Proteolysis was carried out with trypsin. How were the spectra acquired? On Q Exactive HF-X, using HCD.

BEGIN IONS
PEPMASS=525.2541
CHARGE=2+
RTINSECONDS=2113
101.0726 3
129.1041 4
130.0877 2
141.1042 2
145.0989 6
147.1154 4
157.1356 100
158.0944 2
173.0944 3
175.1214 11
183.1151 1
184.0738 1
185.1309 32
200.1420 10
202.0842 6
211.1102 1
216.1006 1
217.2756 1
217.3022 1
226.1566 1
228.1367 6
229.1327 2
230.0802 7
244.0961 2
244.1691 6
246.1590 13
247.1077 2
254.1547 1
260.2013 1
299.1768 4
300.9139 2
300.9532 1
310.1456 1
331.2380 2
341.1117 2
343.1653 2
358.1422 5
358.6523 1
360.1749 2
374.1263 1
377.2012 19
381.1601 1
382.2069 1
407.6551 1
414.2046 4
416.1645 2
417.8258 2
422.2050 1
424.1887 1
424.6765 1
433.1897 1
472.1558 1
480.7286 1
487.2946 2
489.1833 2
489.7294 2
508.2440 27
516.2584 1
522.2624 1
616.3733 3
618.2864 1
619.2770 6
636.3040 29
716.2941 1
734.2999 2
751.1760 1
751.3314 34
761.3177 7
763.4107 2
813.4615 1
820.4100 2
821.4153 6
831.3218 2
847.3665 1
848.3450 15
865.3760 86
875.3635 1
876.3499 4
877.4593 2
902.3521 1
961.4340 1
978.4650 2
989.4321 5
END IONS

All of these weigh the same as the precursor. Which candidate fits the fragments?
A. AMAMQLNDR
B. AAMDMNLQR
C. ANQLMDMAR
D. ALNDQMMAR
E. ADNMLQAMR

Final answer: D, ALNDQMMAR.

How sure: 0.99
What each peak is: imm Q (101.0726), a2 (157.1356), y1-NH3 (158.0944), y1 (175.1214), b2 (185.1309), int LN-CO (200.1420), int ND-CO (202.0842), int DQ-CO (216.1006), int LN (228.1367), y2-NH3 (229.1327), int ND (230.0802), int DQ (244.0961), y2 (246.1590), b3 (299.1768), y5-NH3 2+ (310.1456), int LND (343.1653), int NDQ (358.1422), y3-NH3 (360.1749), y3 (377.2012), b4 (414.2046), y7-H2O 2+ (424.1887), y7-NH3 2+ (424.6765), y7 2+ (433.1897), y8-H2O 2+ (480.7286), int NDQM (489.1833), y8 2+ (489.7294), y4 (508.2440), y5-NH3 (619.2770), y5 (636.3040), y6-NH3 (734.2999), y6 (751.3314), y7-H2O (847.3665), y7-NH3 (848.3450), y7 (865.3760), y8-NH3 (961.4340), y8 (978.4650)
Further peaks fit a co-eluting peptide: TANM(ox)GIDALK (2+), giving y1 (147.1154), b2 (173.0944), y2 (260.2013), y3 (331.2380), y6 (616.3733), y7 (763.4107), y8 (877.4593)